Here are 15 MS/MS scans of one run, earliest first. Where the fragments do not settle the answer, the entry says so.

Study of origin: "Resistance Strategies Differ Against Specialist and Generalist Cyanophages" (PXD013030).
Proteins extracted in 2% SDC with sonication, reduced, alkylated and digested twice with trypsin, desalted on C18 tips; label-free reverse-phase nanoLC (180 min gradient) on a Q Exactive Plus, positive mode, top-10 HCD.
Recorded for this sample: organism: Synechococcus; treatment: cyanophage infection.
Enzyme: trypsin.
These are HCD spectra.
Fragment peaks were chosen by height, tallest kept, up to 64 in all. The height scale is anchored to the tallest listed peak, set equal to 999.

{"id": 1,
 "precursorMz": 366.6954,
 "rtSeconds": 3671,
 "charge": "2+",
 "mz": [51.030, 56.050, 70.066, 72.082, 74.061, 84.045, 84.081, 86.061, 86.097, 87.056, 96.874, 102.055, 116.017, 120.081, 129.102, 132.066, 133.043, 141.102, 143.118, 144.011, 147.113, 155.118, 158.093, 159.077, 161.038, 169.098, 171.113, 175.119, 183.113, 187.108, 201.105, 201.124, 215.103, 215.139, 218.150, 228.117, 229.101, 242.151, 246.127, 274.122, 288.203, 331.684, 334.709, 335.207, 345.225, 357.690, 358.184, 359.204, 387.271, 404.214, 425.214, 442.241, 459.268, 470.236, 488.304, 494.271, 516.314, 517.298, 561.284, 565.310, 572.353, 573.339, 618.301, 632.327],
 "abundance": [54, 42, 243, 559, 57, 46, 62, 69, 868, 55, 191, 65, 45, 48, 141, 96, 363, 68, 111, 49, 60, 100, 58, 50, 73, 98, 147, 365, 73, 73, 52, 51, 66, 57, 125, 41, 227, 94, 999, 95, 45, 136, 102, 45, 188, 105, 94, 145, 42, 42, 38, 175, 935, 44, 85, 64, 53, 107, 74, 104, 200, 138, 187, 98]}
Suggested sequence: LGAMPSR picked at isotope +1
P(correct): 0.85
Identified fragments: 70.066 imm. P; 86.097 imm. L/I; 143.118 a2; 158.093 y1-NH3; 171.113 b2; 175.119 y1; 242.151 b3; 359.204 y3; 561.284 y5; 618.301 y6

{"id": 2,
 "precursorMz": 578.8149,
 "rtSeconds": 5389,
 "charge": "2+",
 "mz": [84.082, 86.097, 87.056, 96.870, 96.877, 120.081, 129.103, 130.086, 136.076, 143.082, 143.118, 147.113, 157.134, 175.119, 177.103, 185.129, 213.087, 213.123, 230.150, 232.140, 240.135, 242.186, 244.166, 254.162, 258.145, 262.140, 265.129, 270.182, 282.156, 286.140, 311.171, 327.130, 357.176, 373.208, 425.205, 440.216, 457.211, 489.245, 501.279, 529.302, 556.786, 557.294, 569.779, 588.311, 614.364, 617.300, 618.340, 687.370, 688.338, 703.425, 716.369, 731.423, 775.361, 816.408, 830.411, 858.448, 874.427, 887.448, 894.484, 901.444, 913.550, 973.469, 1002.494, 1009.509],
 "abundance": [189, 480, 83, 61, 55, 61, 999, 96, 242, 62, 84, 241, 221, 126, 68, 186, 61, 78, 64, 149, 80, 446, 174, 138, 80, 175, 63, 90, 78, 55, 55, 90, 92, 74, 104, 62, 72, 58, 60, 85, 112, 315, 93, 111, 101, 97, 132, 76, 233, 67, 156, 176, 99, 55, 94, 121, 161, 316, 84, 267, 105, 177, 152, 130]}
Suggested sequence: [Carbamidomethyl]-VIAEGTPDGLK
P(correct): 0.70
Identified fragments: 84.082 imm. K-NH3; 86.097 imm. L/I; 129.103 a1; 130.086 y1-NH3; 147.113 y1; 242.186 a2; 270.182 b2; 286.140 int(DGL); 529.302 y5; 687.370 y7; 816.408 y8; 887.448 y9

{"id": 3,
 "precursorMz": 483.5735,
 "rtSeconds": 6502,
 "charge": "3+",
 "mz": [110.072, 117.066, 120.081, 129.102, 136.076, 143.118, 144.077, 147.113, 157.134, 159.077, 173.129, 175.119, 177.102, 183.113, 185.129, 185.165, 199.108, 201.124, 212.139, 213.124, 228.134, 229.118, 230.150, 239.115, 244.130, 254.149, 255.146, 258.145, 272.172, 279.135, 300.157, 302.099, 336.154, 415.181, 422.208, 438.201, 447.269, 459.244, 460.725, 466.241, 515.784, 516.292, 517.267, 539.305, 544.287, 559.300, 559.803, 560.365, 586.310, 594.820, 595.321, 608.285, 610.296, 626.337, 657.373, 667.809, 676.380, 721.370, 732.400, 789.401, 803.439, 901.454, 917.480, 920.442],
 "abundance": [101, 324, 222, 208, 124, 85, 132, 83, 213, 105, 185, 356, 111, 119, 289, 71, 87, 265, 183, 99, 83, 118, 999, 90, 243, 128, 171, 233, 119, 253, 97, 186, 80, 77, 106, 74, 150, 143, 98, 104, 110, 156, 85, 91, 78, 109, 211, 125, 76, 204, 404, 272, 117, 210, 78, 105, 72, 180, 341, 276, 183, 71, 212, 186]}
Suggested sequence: LDDALMYSHQVR picked at isotope +1
P(correct): 0.99
Identified fragments: 110.072 imm. H; 136.076 imm. Y; 175.119 y1; 201.124 a2; 229.118 b2; 300.157 int(DAL); 302.099 int(DDA); 415.181 b4; 460.725 y7++; 517.267 y8++; 539.305 y4; 610.296 y10++; 626.337 y5; 667.809 y11++; 789.401 y6; 920.442 y7

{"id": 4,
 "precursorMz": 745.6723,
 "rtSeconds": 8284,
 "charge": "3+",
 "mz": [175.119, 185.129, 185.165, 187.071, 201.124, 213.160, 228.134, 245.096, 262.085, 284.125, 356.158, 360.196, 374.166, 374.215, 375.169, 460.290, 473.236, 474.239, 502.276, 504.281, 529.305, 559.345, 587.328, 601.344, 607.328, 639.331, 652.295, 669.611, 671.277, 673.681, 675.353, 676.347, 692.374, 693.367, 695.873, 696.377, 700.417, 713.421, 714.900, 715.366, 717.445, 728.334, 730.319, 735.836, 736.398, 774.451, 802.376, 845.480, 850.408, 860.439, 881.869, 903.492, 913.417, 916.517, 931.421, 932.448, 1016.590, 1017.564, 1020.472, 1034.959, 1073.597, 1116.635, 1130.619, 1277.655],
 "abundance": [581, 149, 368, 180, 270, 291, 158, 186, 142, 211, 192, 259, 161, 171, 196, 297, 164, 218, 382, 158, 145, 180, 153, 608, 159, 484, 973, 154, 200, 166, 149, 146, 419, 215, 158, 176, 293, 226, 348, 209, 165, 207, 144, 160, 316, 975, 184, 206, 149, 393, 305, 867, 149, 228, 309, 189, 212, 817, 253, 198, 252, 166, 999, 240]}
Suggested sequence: DGVGC[Carbamidomethyl]TVLEPGEC[Carbamidomethyl]C[Carbamidomethyl]VVQQAR picked at isotope +1
P(correct): 0.90
Identified fragments: 175.119 y1; 284.125 int(EPG); 374.215 y3; 474.239 int(C[Carbamidomethyl]TVL); 502.276 y4; 601.344 y5; 652.295 y11++; 671.277 b7-H2O; 700.417 y6; 802.376 b8; 860.439 y7; 913.417 b9-H2O; 931.421 b9; 1020.472 y8

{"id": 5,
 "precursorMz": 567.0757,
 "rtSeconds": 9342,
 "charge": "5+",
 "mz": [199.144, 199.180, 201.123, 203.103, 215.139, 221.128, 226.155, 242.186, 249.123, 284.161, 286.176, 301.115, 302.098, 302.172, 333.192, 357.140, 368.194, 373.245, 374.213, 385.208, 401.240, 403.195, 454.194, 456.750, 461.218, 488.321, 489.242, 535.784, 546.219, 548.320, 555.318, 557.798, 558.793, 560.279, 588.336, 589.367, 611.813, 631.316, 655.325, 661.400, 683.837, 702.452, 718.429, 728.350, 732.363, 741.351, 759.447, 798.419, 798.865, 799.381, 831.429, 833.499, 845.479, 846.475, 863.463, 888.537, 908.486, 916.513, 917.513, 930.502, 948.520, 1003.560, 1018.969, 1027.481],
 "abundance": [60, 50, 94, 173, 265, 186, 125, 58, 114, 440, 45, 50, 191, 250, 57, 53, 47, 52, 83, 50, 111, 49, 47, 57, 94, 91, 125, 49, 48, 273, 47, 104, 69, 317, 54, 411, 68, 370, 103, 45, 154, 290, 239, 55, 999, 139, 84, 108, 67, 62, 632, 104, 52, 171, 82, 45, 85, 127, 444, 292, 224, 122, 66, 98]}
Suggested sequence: TATFMPKPVFNDN[Deamidated]GSGMHVHQSLWK picked at isotope +1
P(correct): 0.60
Identified fragments: 333.192 y2; 403.195 b4-H2O; 611.813 y10++; 655.325 y11++; 683.837 y12++; 741.351 y13++; 798.419 y6; 798.865 y14++; 1018.969 y18-NH3++; 1027.481 y18++

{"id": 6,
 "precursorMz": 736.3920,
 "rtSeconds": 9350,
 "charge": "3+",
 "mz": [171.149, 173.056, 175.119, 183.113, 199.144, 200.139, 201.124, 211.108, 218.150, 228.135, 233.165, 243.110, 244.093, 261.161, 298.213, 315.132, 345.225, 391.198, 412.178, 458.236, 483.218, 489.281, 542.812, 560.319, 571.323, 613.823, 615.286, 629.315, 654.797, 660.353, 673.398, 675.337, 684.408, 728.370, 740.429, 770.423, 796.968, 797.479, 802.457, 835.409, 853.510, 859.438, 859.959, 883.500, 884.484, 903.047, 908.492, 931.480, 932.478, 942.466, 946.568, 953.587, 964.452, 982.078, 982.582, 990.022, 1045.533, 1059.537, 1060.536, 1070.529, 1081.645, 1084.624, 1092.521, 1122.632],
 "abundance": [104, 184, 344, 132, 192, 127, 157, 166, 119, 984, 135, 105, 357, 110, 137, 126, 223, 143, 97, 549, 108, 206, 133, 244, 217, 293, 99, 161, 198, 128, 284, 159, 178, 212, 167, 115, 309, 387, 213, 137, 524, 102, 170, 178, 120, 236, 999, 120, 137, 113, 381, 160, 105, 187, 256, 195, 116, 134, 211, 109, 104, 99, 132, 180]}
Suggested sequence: LNYPDGSIQHQGVLIIPGER picked at isotope +1
P(correct): 0.99
Identified fragments: 175.119 y1; 200.139 a2; 211.108 b2-NH3; 228.135 b2; 391.198 b3; 458.236 y4; 571.323 y5; 660.353 y18+++; 684.408 y6; 797.479 y7; 802.457 y15++; 859.959 y16++; 908.492 y17++; 953.587 y9; 990.022 y18++; 1081.645 y10

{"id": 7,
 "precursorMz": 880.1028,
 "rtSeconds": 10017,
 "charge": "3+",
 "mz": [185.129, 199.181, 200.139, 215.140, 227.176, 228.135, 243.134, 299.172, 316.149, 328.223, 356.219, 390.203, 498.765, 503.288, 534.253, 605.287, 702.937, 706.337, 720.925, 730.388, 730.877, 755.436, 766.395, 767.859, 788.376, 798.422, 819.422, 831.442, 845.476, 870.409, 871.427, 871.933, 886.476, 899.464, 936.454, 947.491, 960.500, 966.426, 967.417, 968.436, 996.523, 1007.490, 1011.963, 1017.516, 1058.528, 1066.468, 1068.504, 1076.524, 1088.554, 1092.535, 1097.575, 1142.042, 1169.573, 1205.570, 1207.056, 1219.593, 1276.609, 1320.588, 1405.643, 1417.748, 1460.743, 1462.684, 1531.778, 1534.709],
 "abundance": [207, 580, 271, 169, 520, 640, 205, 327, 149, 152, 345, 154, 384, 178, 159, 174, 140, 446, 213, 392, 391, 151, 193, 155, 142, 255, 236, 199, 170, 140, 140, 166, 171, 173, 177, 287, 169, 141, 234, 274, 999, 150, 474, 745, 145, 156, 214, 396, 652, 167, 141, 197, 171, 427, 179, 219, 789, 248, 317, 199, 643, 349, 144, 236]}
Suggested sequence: LSDPDLAEQTVLEETPTGGGNQPLR picked at isotope +1
P(correct): 0.75
Other contenders: LSDPDLAEQ[Deamidated]TVLEETPTGGGNQPLR, probability 0.15
Deamidation and a 13C precursor both add about 1 Da.
Identified fragments for the first candidate: 316.149 b3; 498.765 y10++; 605.287 y12-NH3++; 798.422 y8; 899.464 y9; 996.523 y10; 1097.575 y11; 1169.573 b11

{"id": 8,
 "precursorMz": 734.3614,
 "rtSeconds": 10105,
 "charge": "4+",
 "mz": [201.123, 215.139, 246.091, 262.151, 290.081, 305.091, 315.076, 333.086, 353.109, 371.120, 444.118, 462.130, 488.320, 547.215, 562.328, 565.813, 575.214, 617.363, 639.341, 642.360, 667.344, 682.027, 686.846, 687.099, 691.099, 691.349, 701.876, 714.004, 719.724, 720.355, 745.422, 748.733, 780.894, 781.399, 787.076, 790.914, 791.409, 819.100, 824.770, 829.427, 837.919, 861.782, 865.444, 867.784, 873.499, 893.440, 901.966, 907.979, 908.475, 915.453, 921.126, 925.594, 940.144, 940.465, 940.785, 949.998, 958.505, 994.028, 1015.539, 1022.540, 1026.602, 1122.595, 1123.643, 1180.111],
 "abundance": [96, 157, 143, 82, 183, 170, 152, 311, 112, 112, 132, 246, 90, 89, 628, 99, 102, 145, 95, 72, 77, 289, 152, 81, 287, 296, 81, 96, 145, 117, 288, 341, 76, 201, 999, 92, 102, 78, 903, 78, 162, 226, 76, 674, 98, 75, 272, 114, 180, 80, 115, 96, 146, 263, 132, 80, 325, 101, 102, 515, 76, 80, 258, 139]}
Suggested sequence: N[Deamidated]GC[Carbamidomethyl]EIDSIGAIKDNLSDEQKQELLSR picked at isotope +1
P(correct): 0.90
Identified fragments: 201.123 int(SI); 262.151 y2; 290.081 int(C[Carbamidomethyl]E); 305.091 a3; 315.076 b3-H2O; 333.086 b3; 444.118 b4-H2O; 462.130 b4; 488.320 y4; 547.215 a5; 565.813 y9++; 575.214 b5; 617.363 y5; 639.341 y16+++; 682.027 y18+++; 691.099 y24++++; 691.349 y24++++ 13C; 719.724 y19+++; 745.422 y6; 748.733 y20+++; 787.076 y21+++; 824.770 y22+++; 837.919 y14++; 867.784 y23+++; 901.966 y15++; 921.126 y24+++; 940.144 y25+++; 949.998 y16-NH3++; 958.505 y16++; 994.028 y17++; 1022.540 y18++; 1122.595 y20++; 1180.111 y21++

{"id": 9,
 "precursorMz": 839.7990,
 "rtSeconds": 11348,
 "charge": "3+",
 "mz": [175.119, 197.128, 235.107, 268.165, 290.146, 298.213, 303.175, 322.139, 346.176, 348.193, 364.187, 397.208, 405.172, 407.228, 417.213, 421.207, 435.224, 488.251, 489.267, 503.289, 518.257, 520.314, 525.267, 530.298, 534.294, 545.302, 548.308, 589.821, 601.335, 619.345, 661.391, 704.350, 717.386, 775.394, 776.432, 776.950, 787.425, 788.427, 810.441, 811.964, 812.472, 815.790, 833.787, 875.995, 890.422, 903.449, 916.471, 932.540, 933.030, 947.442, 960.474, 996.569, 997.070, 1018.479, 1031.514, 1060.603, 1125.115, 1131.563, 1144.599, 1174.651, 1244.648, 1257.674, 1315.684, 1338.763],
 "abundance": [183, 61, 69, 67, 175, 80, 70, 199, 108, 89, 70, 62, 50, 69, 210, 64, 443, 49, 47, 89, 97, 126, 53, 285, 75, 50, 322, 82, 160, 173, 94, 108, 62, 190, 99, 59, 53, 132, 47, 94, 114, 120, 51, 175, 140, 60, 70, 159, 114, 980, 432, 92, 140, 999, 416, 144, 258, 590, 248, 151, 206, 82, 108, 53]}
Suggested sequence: APVEQQLQAGRPVLLEIELEGAR picked at isotope +1
P(correct): 0.99
Identified fragments: 175.119 y1; 268.165 b3; 303.175 y3; 397.208 b4; 525.267 b5; 545.302 y5; 589.821 b11++; 787.425 y7; 788.427 y7 13C; 811.964 y15++; 812.472 y15++ 13C; 815.790 y22+++; 833.787 parent-NH3+++; 875.995 y16++; 916.471 y8; 932.540 y17++; 996.569 y18++; 997.070 y18++ 13C; 1060.603 y19++; 1125.115 y20++; 1174.651 y21++; 1257.674 b12-H2O; 1338.763 y12

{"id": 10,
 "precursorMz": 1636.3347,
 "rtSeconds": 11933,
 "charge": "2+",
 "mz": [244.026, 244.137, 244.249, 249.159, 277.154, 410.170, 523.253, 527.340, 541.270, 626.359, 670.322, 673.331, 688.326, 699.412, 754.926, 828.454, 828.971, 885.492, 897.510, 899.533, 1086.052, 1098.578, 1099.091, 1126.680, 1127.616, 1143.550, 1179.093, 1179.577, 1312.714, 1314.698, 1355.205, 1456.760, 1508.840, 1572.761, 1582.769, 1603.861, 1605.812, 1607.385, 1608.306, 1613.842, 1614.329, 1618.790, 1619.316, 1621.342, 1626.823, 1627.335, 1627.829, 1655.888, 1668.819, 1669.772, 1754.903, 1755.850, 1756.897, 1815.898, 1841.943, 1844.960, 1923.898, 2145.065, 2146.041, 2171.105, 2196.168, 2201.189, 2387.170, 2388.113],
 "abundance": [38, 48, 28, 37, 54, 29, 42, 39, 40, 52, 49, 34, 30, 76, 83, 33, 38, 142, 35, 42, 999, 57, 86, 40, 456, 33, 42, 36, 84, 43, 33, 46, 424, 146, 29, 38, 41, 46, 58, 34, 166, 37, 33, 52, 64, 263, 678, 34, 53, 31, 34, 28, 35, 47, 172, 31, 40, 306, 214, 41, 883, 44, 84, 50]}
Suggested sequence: no peptide assigned

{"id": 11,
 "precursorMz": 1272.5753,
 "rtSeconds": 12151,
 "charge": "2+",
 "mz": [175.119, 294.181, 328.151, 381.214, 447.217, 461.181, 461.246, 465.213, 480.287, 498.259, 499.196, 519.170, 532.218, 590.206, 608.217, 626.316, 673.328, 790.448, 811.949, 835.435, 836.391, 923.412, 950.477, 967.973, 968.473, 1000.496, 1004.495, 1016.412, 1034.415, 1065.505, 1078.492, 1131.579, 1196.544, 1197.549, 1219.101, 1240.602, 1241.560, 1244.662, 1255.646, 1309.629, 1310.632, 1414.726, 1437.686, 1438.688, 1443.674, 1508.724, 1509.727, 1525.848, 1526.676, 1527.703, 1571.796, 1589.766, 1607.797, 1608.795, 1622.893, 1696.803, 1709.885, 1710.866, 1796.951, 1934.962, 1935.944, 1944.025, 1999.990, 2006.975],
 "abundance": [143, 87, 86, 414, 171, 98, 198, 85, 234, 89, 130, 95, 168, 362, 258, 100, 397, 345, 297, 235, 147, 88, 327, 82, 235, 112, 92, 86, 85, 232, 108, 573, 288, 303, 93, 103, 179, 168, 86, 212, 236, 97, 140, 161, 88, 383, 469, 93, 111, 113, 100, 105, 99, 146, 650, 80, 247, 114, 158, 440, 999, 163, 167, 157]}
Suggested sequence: TGC[Carbamidomethyl]SMAPETVAQLMDC[Carbamidomethyl]PNVVSFK picked at isotope +2
P(correct): 0.95
Identified fragments: 294.181 y2; 328.151 int(PET); 381.214 y3; 480.287 y4; 498.259 int(PETVA); 519.170 b5-H2O; 590.206 b6-H2O; 608.217 b6; 626.316 int(PETVAQ); 790.448 y7; 950.477 y8; 967.973 y17++; 968.473 y17++ 13C; 1016.412 b10-H2O; 1065.505 y9; 1196.544 y10; 1197.549 y10 13C; 1309.629 y11; 1310.632 y11 13C; 1437.686 y12; 1438.688 y12 13C; 1508.724 y13; 1509.727 y13 13C; 1607.797 y14; 1608.795 y14 13C

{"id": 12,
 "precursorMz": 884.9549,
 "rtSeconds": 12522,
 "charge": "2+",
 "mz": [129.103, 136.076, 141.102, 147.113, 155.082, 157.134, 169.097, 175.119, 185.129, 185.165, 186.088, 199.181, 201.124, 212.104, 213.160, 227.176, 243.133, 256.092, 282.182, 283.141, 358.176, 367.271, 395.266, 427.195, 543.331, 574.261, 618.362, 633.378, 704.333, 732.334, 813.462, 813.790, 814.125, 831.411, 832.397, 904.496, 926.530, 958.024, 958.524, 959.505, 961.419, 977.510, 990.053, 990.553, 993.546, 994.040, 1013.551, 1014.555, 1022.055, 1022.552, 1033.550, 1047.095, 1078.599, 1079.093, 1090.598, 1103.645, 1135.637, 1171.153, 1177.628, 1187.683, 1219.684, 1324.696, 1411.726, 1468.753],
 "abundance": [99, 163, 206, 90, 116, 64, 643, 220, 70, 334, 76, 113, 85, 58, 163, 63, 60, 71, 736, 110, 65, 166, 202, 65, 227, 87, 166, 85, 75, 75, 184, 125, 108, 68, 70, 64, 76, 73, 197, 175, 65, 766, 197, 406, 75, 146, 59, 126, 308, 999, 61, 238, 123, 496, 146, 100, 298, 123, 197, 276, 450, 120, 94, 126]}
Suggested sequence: ATQGSFSLPFDGW[Oxidation]LVK
P(correct): 0.70
Identified fragments: 129.103 y1-H2O; 147.113 y1; 155.082 b2-H2O; 283.141 b3-H2O; 358.176 b4; 427.195 b5-H2O; 543.331 y4-H2O; 574.261 b6-H2O; 618.362 y5; 959.505 y8-H2O; 977.510 y8; 1090.598 y9; 1177.628 y10; 1324.696 y11; 1411.726 y12; 1468.753 y13

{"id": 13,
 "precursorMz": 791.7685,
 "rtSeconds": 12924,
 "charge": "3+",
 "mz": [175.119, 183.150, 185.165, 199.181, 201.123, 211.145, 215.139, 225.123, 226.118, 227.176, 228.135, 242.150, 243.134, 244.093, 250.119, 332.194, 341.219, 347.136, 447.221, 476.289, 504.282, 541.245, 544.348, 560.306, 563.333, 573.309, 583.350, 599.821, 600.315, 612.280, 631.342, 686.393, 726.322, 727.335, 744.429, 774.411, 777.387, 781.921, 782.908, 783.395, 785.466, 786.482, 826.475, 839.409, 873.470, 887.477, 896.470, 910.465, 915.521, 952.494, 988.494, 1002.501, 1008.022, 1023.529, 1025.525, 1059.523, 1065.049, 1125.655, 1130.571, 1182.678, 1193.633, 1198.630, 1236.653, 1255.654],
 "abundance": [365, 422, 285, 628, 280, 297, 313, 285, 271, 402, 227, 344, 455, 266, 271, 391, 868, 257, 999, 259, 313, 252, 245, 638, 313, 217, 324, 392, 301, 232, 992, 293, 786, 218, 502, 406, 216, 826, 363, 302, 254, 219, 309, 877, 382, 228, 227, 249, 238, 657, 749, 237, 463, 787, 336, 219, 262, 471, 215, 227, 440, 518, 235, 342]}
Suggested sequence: ELIQVSGVGPQAGLALLNAC[Carbamidomethyl]AYK picked at isotope +1
P(correct): 0.90
Identified fragments: 215.139 a2; 225.123 b2-H2O; 242.150 int(AGL); 243.134 b2; 341.219 int(IQV); 541.245 y4; 560.306 y10-NH3++; 583.350 b5; 612.280 y5; 726.322 y6; 826.475 b8; 839.409 y7; 952.494 y8; 1023.529 y9; 1193.633 y11; 1236.653 b13

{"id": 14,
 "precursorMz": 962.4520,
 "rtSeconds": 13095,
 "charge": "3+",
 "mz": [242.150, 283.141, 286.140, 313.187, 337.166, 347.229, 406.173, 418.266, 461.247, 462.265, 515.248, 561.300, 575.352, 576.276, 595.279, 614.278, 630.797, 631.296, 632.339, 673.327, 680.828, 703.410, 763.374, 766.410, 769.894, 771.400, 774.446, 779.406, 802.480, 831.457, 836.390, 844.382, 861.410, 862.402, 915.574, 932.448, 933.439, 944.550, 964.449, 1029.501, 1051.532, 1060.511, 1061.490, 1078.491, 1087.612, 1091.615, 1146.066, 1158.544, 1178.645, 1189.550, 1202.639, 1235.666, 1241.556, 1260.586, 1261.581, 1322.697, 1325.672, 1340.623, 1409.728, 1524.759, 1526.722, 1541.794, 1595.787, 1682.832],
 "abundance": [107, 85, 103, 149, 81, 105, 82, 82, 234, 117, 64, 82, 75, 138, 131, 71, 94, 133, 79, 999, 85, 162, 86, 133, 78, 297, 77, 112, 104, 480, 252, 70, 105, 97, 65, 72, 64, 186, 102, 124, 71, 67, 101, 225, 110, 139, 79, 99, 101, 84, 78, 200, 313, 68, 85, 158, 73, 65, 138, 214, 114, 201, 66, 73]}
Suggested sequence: LAGNYDQVAQEAVDAVYNQYPN[Deamidated]GATGR
P(correct): 0.99
Identified fragments: 242.150 b3; 286.140 int(AVD); 337.166 y7++; 406.173 int(YNQ); 461.247 y5; 576.276 y6; 673.327 y7; 836.390 y8; 844.382 b8-NH3; 861.410 b8; 932.448 b9; 964.449 y9; 1060.511 b10; 1078.491 y10; 1189.550 b11; 1241.556 y11; 1260.586 b12; 1261.581 b12 13C; 1340.623 y12

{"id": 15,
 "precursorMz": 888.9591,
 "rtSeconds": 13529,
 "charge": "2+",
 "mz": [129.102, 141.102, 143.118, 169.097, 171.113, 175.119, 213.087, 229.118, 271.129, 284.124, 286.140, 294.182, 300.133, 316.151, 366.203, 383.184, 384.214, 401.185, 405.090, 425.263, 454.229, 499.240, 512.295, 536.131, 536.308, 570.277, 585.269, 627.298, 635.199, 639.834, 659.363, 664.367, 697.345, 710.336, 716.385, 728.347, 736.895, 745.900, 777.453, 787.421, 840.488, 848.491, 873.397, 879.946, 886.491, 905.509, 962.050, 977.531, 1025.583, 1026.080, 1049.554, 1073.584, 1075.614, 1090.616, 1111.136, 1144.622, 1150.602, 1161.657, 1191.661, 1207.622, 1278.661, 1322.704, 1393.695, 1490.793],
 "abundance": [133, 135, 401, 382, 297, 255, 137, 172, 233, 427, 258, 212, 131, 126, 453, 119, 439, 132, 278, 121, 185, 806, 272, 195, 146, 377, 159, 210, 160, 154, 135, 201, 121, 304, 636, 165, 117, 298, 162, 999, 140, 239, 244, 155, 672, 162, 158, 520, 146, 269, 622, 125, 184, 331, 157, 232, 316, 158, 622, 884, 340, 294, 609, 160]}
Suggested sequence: AVDPAMTIEAIQLEFK picked at isotope +1
P(correct): 0.90
Identified fragments: 129.102 y1-H2O; 143.118 a2; 171.113 b2; 284.124 int(DPA); 286.140 b3; 294.182 y2; 401.185 int(PAMT); 454.229 b5; 536.308 y4; 585.269 b6; 664.367 y5; 736.895 y13-H2O++; 745.900 y13++; 777.453 y6; 848.491 y7; 879.946 parent-NH3++; 977.531 y8; 1073.584 y9-NH3; 1090.616 y9; 1191.661 y10; 1322.704 y11; 1490.793 y13